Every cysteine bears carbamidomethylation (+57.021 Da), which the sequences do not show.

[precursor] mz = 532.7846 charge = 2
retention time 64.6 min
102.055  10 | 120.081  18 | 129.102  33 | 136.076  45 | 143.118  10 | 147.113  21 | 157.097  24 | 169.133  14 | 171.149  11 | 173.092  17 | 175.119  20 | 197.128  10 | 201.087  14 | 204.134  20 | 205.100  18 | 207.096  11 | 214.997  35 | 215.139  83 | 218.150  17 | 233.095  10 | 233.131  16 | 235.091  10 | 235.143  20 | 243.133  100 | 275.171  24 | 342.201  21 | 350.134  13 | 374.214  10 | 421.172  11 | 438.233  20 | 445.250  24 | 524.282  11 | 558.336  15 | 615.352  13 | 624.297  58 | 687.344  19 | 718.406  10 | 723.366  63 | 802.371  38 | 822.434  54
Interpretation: LEVVGQ[Deamidated]YAGK, 0.98
Modifications: deamidation on Q6 | Chemical formula: C48H77N11O16 | Calculated mass: 1063.5550 Da | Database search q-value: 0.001 | Neutral mass: 1063.555 Da | Order taken from the database: L1-E2, G5-Q6
Marked peaks: 102.055 (imm E) | 129.102 (y_1-H2O) | 136.076 (imm Y) | 147.113 (y_1) | 157.097 (internal VG) | 204.134 (y_2) | 215.139 (a_2) | 243.133 (b_2) | 275.171 (y_3) | 342.201 (b_3) | 350.134 (internal GQ[Deamidated]Y) | 421.172 (internal GQ[Deamidated]YA) | 438.233 (y_4) | 624.297 (y_6) | 723.366 (y_7) | 822.434 (y_8)

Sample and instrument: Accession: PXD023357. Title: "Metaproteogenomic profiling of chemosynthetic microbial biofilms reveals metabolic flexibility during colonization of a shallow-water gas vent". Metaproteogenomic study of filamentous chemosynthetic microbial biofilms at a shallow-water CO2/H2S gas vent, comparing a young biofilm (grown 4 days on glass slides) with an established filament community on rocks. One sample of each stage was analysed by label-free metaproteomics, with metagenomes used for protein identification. Experimental condition: organism: microbial mat metagenome (Epsilon- and Gammaproteobacteria); material: filamentous microbial biofilm; setting: shallow-water marine gas vent, about 3 m depth; extract: total protein, Laemmli buffer and urea, in-gel trypsin digest; method: label-free nanoLC-MS/MS, C18, Q Exactive HF, data-dependent acquisition. Digested with trypsin.